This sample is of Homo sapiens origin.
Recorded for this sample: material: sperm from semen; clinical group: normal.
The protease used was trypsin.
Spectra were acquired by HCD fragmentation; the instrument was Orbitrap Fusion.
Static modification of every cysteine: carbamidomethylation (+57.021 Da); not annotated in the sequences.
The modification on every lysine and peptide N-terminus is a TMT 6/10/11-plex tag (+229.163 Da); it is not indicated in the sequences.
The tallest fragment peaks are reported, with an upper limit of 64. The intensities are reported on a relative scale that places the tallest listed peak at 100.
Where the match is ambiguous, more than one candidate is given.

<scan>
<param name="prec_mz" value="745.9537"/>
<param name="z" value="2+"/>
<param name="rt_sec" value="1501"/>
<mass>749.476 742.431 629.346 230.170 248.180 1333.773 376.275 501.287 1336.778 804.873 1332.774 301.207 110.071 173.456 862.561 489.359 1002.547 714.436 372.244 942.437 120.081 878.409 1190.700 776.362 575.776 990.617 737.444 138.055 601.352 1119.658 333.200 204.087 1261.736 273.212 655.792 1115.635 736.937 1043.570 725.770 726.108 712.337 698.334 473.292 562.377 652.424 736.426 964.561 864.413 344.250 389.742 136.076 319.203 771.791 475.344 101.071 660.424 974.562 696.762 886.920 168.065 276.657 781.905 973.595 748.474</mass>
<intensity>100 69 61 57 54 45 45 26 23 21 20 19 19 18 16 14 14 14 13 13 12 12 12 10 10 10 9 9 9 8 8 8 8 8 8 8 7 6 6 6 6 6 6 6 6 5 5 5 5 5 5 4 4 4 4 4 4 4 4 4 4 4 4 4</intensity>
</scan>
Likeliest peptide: AAEQLPYLK
ID confidence: confident, 99%
Molecular formula: C64[13C]8H117N13[15N]2O18
Calculated mass: 1489.8910 Da
Precursor mass error: +1.2 ppm
Backbone bonds with an ion: 8 of 8
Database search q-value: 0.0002
Taxon: Homo sapiens
Neutral mass: 1489.893 Da
Assigned peaks:
imm Q 101.071
imm Y 136.076
cleaved tag 230.170
a1 273.212
b1 301.207
a2 344.250
b2 372.244
y1 376.275
a3 473.292
y2 489.359
b3 501.287
a4 601.352
b4 629.346
y3 652.424
a5 714.436
p-NH3²⁺ 737.444
b5 742.431
y4 749.476
y5 862.561
y6-NH3 973.595
y6 990.617
b7 1002.547
b8 1115.635
y7 1119.658
y8 1190.700